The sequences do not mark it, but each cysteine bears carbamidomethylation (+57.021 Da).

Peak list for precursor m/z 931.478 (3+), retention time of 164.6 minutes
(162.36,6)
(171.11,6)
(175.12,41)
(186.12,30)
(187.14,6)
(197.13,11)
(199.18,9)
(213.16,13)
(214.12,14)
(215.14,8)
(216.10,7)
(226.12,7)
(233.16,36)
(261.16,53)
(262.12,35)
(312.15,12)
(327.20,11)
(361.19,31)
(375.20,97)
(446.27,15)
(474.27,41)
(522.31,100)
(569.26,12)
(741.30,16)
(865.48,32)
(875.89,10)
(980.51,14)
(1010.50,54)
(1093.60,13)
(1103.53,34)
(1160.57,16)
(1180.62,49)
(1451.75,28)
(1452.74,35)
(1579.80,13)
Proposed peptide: IFNVIGEPVDEQGDVSLDETLPIHR (prob. 99%)
Intensity explained: 88% | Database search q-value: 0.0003 | Precursor neutral mass: 2791.412 Da | Order not shown by the fragments: I1-F2, G6-E7, P8-E11, G13-V15, E19-L21, P22-H24
Identified fragments:
(162.36,6) ?
(171.11,6) internal IG
(175.12,41) y1
(186.12,30) internal NV-CO
(187.14,6) internal TL-CO
(197.13,11) internal PV
(199.18,9) ?
(213.16,13) internal VI
(214.12,14) internal NV
(215.14,8) internal TL
(216.10,7) ?
(226.12,7) ?
(233.16,36) a2
(261.16,53) b2
(262.12,35) internal FN
(312.15,12) internal PVD
(327.20,11) internal NVI
(361.19,31) internal FNV
(375.20,97) b3
(446.27,15) a4
(474.27,41) b4
(522.31,100) y4
(569.26,12) internal PVDEQ
(741.30,16) ?
(865.48,32) y7
(875.89,10) ?
(980.51,14) y8
(1010.50,54) y18++
(1093.60,13) y9
(1103.53,34) y20++
(1160.57,16) ?
(1180.62,49) y10
(1451.75,28) y13
(1452.74,35) ?
(1579.80,13) y14

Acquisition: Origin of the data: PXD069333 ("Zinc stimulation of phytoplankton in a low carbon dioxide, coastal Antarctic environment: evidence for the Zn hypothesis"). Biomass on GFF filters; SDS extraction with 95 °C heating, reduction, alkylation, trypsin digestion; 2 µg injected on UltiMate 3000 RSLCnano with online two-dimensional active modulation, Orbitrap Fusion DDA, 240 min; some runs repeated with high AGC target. The peptides come from proteins digested with trypsin. What were the spectra measured on? Orbitrap Fusion.